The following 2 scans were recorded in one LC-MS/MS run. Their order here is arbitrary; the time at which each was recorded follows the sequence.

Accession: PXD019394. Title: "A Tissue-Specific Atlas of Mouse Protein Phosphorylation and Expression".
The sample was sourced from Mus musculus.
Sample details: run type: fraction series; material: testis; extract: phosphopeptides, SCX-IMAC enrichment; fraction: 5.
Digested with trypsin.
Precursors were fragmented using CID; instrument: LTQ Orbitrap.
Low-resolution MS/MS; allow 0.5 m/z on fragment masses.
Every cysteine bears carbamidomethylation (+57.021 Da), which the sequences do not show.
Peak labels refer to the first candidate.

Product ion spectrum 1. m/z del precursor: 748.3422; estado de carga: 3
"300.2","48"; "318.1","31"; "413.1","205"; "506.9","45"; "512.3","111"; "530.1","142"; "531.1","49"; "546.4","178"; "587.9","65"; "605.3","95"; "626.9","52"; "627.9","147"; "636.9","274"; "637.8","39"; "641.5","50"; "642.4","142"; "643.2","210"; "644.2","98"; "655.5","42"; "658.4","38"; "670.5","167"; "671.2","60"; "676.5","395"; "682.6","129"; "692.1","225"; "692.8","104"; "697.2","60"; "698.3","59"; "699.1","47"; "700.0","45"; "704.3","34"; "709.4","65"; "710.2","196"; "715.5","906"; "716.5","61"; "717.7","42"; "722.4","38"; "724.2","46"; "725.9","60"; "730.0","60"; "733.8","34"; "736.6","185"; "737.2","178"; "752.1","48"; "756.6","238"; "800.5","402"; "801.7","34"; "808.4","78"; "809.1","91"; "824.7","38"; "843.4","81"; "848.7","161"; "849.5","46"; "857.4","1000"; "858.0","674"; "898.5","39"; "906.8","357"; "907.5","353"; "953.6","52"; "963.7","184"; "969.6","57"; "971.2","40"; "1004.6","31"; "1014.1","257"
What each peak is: 643.2 = y5 | 636.9 = y10(2+) | 857.4 = y14(2+) | 906.8 = y15(2+) +V | 963.7 = y16(2+) +L | 1014.1 = y17(2+) +T | 676.5 = y17(3+) | 318.1 = b3 +SET | 530.1 = b5 +LV | 843.4 = b8 +NAQ | 710.2 = b13(2+) | 587.9 = y10-H3PO4(2+) | 627.9 = y10-H2O(2+) | 808.4 = y14-H3PO4(2+) | 512.3 = b5-H2O | 413.1 = b4-H2O or y6(2+) | 546.4 = y4 or y9(2+) | 800.5 = y13(2+) or b15-H3PO4(2+) | 531.1 = b5 iso1
Likeliest peptide: SETLVNAQQT(ph)PLGT(ph)PKENR
Conf.: 0.99
Retention time: 34.8 min

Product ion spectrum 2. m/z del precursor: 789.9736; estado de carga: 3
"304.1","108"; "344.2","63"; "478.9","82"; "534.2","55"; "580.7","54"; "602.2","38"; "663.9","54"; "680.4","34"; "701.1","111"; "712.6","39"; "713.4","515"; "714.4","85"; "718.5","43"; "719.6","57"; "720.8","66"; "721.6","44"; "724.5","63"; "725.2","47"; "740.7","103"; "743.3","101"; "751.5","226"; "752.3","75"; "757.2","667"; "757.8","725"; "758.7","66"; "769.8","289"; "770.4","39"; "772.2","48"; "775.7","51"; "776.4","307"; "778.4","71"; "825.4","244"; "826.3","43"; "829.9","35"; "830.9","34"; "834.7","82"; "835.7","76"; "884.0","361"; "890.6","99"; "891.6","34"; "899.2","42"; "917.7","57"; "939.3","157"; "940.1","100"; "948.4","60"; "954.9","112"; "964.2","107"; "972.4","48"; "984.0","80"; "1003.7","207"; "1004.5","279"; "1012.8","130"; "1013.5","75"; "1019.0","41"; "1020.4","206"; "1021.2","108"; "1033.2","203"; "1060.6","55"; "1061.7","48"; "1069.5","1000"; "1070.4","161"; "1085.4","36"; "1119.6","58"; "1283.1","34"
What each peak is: 304.1 = y2 +ER | 478.9 = y9(2+) | 1085.4 = y10 +E | 769.8 = y14(2+) | 884.0 = y16(2+) +VE | 948.4 = y17(2+) +E | 1012.8 = y18(2+) +E | 1069.5 = y19(2+) +I | 344.2 = b3 +MVI | 602.2 = b5 +EE | 701.1 = b6 +V | 1033.2 = b19(2+) | 663.9 = y13-H3PO4(2+) | 720.8 = y14-H3PO4(2+) | 964.2 = y18-H3PO4(2+) | 1020.4 = y19-H3PO4(2+) | 1013.5 = b9-H3PO4 | 984.0 = b19-H3PO4(2+) | 825.4 = y7-NH3 or y15-H2O(2+) | 834.7 = y15(2+) or y16-H3PO4(2+) | 939.3 = y9-NH3 or y17-H2O(2+) | 757.2 = parent-H3PO4(3+)
Likeliest peptide: MVIEEVENS(ph)GDEGGKGS(ph)ADER
Conf.: 0.99
Retention time: 35.4 min